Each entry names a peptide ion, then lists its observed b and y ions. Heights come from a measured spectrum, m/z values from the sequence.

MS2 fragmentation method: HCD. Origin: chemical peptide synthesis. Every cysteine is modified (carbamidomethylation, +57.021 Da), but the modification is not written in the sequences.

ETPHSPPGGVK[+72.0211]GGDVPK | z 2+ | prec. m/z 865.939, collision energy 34
147.113(15) "y1"
231.098(2) "b2"
244.166(55) "y2"
343.234(8) "y3"
458.261(4) "y4"
465.209(15) "b4"
515.282(3) "y5"
552.241(17) "b5"
572.304(10) "y6"
590.322(14) "y12²⁺"
702.367(5) "y14²⁺"
750.894(8) "y15²⁺"
772.420(8) "y7"
801.418(34) "y16²⁺"
959.458(5) "b10"
985.531(12) "y10"
1082.584(19) "y11"
1159.574(4) "b11"
1179.637(100) "y12"
1266.669(35) "y13"
1388.644(11) "b14"
1403.728(4) "y14"
1487.713(7) "b15"

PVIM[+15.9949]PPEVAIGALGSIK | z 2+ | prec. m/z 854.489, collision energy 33
147.113(12) "y1"
197.128(42) "b2"
260.197(6) "y2"
310.213(30) "b3"
347.229(2) "y3"
404.250(5) "y4"
457.248(32) "b4"
517.334(4) "y5"
554.301(2) "b5"
577.843(8) "y12²⁺"
588.372(3) "y6"
626.369(47) "y13²⁺"
645.393(12) "y7"
758.477(7) "y8"
829.514(9) "y9"
928.583(5) "y10"
950.502(4) "b9"
1154.678(18) "y12"
1191.644(2) "b12"
1251.731(100) "y13"
1398.766(7) "y14"

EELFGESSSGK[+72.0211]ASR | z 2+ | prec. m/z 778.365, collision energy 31
175.119(78) "y1"
259.092(90) "b2"
262.151(13) "y2"
333.188(17) "y3"
372.177(24) "b3"
382.698(4) "y7²⁺"
519.245(18) "b4"
519.247(18) "y10²⁺"
590.326(7) "y5"
677.358(34) "y6"
691.310(4) "b13²⁺"
764.390(46) "y7"
851.422(68) "y8"
980.464(28) "y9"
1037.486(100) "y10"
1184.554(42) "y11"
1297.638(13) "y12"

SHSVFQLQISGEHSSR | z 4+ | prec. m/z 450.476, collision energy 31
175.119(100) "y1"
206.103(1) "b4²⁺"
225.098(9) "b2"
243.625(8) "y4²⁺"
262.151(5) "y2"
279.637(5) "b5²⁺"
312.130(10) "b3"
336.657(4) "y6²⁺"
343.666(2) "b6²⁺"
349.183(9) "y3"
380.173(19) "y7²⁺"
400.208(4) "b7²⁺"
411.199(21) "b4"
436.715(21) "y8²⁺"
464.238(1) "b8²⁺"
486.242(6) "y4"
500.744(11) "y9²⁺"
520.780(1) "b9²⁺"
557.286(4) "y10²⁺"
558.267(20) "b5"
571.289(2) "y15³⁺"
672.306(20) "y6"
686.326(32) "b6"
759.338(24) "y7"
799.410(3) "b7"
872.422(4) "y8"
1113.565(1) "y10"

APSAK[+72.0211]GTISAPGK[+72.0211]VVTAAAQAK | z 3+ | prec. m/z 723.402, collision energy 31
147.113(29) "y1"
169.097(23) "b2"
209.126(5) "y4²⁺"
218.150(17) "y2"
256.129(10) "b3"
327.166(10) "b4"
346.208(15) "y3"
380.222(4) "y8²⁺"
417.246(21) "y4"
443.237(43) "b9²⁺"
478.756(2) "b10²⁺"
488.283(47) "y5"
527.282(41) "b5"
559.320(26) "y6"
584.304(9) "b6"
606.851(40) "y12²⁺"
642.370(4) "y13²⁺"
655.851(5) "b13²⁺"
660.367(100) "y7"
685.352(17) "b7"
705.385(63) "b14²⁺"
759.436(88) "y8"
798.436(17) "b8"
858.504(11) "y9"
885.468(24) "b9"
956.505(31) "b10"
1053.557(1) "b11"
1058.620(5) "y10"
1110.579(14) "b12"
1115.642(18) "y11"
1310.695(2) "b13"

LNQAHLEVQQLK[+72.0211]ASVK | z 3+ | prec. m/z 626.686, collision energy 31
147.113(100) "y1"
228.134(29) "b2"
246.181(23) "y2"
333.213(17) "y3"
356.193(6) "b3"
403.711(23) "b7²⁺"
404.250(51) "y4"
453.246(28) "b8²⁺"
517.275(37) "b9²⁺"
564.289(28) "b5"
581.304(7) "b10²⁺"
604.366(62) "y5"
677.373(37) "b6"
717.451(71) "y6"
726.414(6) "y12²⁺"
806.416(39) "b7"
816.939(14) "b14²⁺"
825.962(10) "y14²⁺"
845.509(39) "y7"
866.473(21) "b15²⁺"
882.984(14) "y15²⁺"
905.484(27) "b8"
973.568(32) "y8"
1033.542(5) "b9"
1161.601(8) "b10"
1201.679(4) "y10"
1274.685(8) "b11"
1314.763(7) "y11"

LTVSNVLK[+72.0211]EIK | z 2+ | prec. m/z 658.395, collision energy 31
147.113(72) "y1"
215.139(73) "b2"
260.197(20) "y2"
314.207(19) "b3"
389.239(17) "y3"
401.239(10) "b4"
458.279(9) "y7²⁺"
501.795(1) "y8²⁺"
515.282(4) "b5"
589.356(36) "y4"
601.853(3) "y10²⁺"
614.351(10) "b6"
702.440(57) "y5"
727.435(1) "b7"
801.508(19) "y6"
915.551(34) "y7"
1002.583(100) "y8"
1056.594(1) "b9"
1101.651(36) "y9"
1202.699(7) "y10"

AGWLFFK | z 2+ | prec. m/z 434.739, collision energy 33
129.066(2) "b2"
147.113(27) "y1"
294.181(100) "y2"
315.145(66) "b3"
428.229(16) "b4"
575.298(3) "b5"

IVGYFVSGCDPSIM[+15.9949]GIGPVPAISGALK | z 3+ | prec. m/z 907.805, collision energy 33
147.113(59) "y1"
260.197(69) "y2"
270.181(66) "b3"
475.287(29) "y5"
580.313(16) "b5"
588.372(16) "y6"
756.461(89) "y8"
952.583(53) "y10"
1009.604(100) "y11"
1179.710(28) "y13"

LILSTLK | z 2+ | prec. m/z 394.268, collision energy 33
147.113(43) "y1"
227.175(25) "b2"
260.197(38) "y2"
340.259(3) "b3"
361.245(24) "y3"
448.277(44) "y4"
561.361(100) "y5"
674.445(25) "y6"